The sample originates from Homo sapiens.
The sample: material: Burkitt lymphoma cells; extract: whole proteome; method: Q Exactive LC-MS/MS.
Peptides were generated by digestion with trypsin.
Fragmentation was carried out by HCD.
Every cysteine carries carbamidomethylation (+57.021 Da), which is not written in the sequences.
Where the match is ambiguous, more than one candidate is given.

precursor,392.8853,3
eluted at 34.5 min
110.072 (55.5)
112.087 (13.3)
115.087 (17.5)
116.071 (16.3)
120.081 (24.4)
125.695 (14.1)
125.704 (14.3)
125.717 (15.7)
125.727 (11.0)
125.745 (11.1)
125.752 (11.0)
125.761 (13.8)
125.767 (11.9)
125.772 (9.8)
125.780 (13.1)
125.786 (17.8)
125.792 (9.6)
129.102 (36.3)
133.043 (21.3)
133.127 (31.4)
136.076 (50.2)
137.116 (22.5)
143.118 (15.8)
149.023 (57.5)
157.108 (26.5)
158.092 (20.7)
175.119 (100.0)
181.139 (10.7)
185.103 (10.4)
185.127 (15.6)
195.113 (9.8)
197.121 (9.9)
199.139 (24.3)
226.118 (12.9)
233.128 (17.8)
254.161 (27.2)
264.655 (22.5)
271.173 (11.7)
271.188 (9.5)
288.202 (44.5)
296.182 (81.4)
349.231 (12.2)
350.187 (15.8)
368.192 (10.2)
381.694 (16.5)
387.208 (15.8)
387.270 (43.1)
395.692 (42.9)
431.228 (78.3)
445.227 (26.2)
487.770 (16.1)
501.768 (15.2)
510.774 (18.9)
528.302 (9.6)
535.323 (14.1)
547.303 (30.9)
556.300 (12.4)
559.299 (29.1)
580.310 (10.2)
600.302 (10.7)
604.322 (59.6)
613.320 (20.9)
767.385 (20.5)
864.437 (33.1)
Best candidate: RRPYGCVLR (confident)
Mods: only the fixed ones
Elemental formula: C50H85N19O12S
Calculated monoisotopic mass: 1175.6346 Da
Error: -0.4 ppm
Matched intensity: 49%
Backbone bonds with an ion: 8 of 8
From protein: CD70 antigen (CD70, P32970)
Protein positions: 12-20
Species: Homo sapiens
Neutral mass: 1175.634 Da
Order not fixed by the main ion series: none
Interpreted peaks: 175.119 is y1, 288.202 is y2, 387.270 is y3, 547.303 is y4, 604.322 is y5, 767.385 is y6, 864.437 is y7, 510.774 is y8 2+, 157.108 is b2 2+, 395.692 is b6 2+, 445.227 is b7 2+, 501.768 is b8 2+, 158.092 is y1-NH3, 271.173 is y2-NH3, 296.182 is b2-NH3, 197.121 is b3-NH3 2+, 556.300 is b4-NH3, 613.320 is b5-NH3, 387.208 is precursor-NH3 3+, 254.161 is int. RP, 112.087 is immonium R-NH3, 133.043 is immonium C(cam), 136.076 is immonium Y